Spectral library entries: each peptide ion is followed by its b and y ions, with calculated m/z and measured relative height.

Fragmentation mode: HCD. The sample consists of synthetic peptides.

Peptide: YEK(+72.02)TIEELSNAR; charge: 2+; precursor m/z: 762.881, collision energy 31
175.119 90 y1
246.156 32 y2
293.113 25 b2
360.199 15 y3
447.231 27 y4
493.229 48 b3
516.770 3 y9^2
560.315 36 y5
594.277 20 b4
616.828 13 y10^2
640.306 4 b10^2
681.349 4 y11^2
689.358 37 y6
707.361 2 b5
818.400 98 y7
836.404 1 b6
931.484 97 y8
965.446 7 b7
1032.532 100 y9
1232.648 38 y10
1361.691 2 y11

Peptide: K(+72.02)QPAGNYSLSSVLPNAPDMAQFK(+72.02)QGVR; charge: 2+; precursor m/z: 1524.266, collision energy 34
329.182 38 b2
806.452 18 y6
1136.588 23 y9
1348.668 42 y11
1630.801 100 y14

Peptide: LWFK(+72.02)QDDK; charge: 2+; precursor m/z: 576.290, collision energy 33
147.113 27 y1
262.140 23 y2
300.171 40 b2
377.167 8 y3
505.225 23 y4
705.341 41 y5
852.410 100 y6
1038.489 22 y7